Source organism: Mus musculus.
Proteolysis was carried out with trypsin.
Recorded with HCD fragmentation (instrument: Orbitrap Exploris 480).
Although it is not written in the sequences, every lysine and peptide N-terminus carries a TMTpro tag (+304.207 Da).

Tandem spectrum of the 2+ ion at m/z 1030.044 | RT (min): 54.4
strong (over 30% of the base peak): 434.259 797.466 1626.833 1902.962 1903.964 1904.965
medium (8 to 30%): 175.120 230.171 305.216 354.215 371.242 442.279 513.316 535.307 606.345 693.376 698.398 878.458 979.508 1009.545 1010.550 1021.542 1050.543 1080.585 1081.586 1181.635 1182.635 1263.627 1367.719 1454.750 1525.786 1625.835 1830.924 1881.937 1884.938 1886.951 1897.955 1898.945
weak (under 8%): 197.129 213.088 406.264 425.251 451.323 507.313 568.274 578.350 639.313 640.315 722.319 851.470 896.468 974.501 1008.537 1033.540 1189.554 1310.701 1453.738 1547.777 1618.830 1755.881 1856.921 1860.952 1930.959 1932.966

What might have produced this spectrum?
ETASGQTAPDVGQAAPVR
Posterior probability: 0.99

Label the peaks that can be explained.
175.120 [y1], 197.129 [internal PV], 213.088 [internal PD], 305.216 [tag ion], 354.215 [y3-NH3], 371.242 [y3], 406.264 [a1], 425.251 [y4-NH3], 434.259 [b1], 442.279 [y4], 507.313 [a2], 513.316 [y5], 535.307 [b2], 568.274 [internal PDVGQA], 578.350 [a3], 606.345 [b3], 693.376 [b4], 698.398 [y7], 797.466 [y8], 878.458 [b6], 979.508 [b7], 1009.545 [y10], 1010.550 [y10 isotope], 1050.543 [b8], 1080.585 [y11], 1181.635 [y12], 1182.635 [y12 isotope], 1453.738 [y15], 1625.835 [y17]

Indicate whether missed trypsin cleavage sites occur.
It has none.

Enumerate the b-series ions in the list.
b1, b2, b3, b4, b6, b7 and b8.